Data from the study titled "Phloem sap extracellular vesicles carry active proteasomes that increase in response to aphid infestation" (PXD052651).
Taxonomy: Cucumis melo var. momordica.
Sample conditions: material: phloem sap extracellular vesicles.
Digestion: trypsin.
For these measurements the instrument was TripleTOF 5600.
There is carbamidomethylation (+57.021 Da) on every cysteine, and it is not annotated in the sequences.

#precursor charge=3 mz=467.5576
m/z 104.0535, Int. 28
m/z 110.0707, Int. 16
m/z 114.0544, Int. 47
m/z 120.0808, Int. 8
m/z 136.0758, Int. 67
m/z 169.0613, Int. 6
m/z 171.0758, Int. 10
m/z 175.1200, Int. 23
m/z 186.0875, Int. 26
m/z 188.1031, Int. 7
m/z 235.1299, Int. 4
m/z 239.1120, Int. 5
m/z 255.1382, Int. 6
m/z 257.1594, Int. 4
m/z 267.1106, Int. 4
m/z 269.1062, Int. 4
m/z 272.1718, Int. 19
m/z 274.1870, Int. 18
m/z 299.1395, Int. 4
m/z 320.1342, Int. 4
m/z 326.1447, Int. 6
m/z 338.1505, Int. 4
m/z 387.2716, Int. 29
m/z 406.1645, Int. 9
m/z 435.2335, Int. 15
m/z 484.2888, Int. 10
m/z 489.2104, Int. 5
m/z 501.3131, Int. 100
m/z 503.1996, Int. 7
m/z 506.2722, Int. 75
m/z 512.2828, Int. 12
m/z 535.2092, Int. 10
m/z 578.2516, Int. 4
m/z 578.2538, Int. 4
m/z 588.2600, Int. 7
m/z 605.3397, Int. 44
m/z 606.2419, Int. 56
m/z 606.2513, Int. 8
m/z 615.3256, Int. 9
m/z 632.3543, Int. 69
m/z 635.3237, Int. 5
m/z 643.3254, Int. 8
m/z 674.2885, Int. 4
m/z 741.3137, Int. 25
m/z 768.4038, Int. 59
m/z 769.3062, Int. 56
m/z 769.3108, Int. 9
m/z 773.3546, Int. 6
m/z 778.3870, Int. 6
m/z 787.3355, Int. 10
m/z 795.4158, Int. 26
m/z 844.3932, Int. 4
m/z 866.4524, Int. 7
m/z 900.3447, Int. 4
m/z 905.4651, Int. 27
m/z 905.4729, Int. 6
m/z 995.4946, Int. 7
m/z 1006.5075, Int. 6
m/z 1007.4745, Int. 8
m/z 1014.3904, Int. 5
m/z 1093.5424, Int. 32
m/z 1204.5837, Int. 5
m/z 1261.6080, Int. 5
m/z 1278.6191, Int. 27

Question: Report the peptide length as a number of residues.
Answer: Length: 11 residues.

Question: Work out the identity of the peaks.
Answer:
* 175.1200 = y1
* 274.1870 = y2
* 387.2716 = y3
* 501.3131 = y4
* 632.3543 = y5
* 795.4158 = y6
* 866.4524 = y7
* 995.4946 = y8
* 269.1062 = b2
* 406.1645 = b3
* 535.2092 = b4
* 606.2419 = b5
* 769.3108 = b6
* 900.3447 = b7
* 1014.3904 = b8
* 257.1594 = y2-NH3
* 484.2888 = y4-NH3
* 615.3256 = y5-NH3
* 778.3870 = y6-NH3
* 578.2516 = a5
* 741.3137 = a6
* 239.1120 = int HE-CO
* 267.1106 = int HE
* 104.0535 = imm M
* 110.0707 = imm H
* 136.0758 = imm Y

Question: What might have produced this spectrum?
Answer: MHHEAYMNLVR - 0.99